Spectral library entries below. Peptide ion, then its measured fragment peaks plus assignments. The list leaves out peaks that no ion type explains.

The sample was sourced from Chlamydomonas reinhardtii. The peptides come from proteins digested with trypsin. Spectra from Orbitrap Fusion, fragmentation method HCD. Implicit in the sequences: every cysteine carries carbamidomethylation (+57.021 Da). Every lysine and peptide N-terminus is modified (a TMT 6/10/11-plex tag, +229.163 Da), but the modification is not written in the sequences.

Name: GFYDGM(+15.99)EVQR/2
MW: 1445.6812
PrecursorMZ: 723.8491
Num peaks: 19
175.119 44 y1
230.170 41 whole tag
286.151 17 y2-NH3
287.191 17 b1
402.246 29 y3
406.266 28 a2
434.259 16 b2
597.324 14 b3
671.348 96 y6-CH4SO
691.850 999 prec-CH4SO++
712.351 104 b4
714.846 30 prec-H2O++
735.345 28 y6
769.373 28 b5
852.412 20 b6-CH4SO
949.444 20 y8-CH4SO
981.451 60 b7-CH4SO
1045.452 24 b7
1080.516 24 b8-CH4SO
Reliability: 0.99

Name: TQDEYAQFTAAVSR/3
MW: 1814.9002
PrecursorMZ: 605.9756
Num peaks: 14
120.081 389 imm F
136.076 718 imm Y
175.119 345 y1
230.170 321 whole tag
432.257 202 y4
503.295 333 y5
574.301 272 b3
604.342 501 y6
703.347 999 b4
751.411 558 y7
879.471 304 y8
937.448 352 b6
950.512 128 y9
1065.512 219 b7
Reliability: 0.99

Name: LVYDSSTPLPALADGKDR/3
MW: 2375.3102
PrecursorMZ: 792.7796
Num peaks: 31
175.119 305 y1
230.171 333 whole tag
315.260 138 a1
343.255 396 b1
352.717 999 y4++
442.324 402 b2
586.337 855 y9++
605.387 181 b3
687.394 73 y4-NH3
691.406 402 y11++
704.428 366 y4
720.415 586 b4
741.930 88 y12++
786.777 135 prec-H2O+++
807.447 218 b5
819.455 123 y5
828.963 317 y14++
876.469 199 b6-H2O
886.477 99 y15++
890.492 194 y6
894.481 223 b6
967.533 95 a7
968.010 218 y16++
977.517 325 b7-H2O
995.528 556 b7
1003.578 110 y7
1017.545 181 y17++
1101.609 201 b17++
1154.642 105 y9-NH3
1171.667 666 y9
1205.665 200 b9
Reliability: 0.99

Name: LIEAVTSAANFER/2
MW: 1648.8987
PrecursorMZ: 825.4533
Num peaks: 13
175.119 583 y1
230.170 999 whole tag
315.260 369 a1
343.254 835 b1
456.338 304 b2
585.377 398 b3
656.420 304 b4
755.495 322 b5
816.462 298 prec-H2O++
895.433 274 y8
1065.544 359 y10
1194.574 707 y11
1307.665 922 y12
Reliability: 0.90

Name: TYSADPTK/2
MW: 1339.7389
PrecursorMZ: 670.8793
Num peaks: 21
230.171 197 whole tag
303.223 36 a1
331.218 118 b1
376.276 119 y1
466.286 25 a2
477.324 24 y2
494.282 76 b2
553.319 19 a3
556.370 22 y3-H2O
574.377 999 y3
581.315 88 b3
624.356 20 a4
652.351 62 b4
661.869 100 prec-H2O++
689.404 60 y4
749.366 21 b5-H2O
760.444 40 y5
767.379 904 b5
847.474 78 y6
965.478 25 b7
1010.539 80 y7
Reliability: 0.99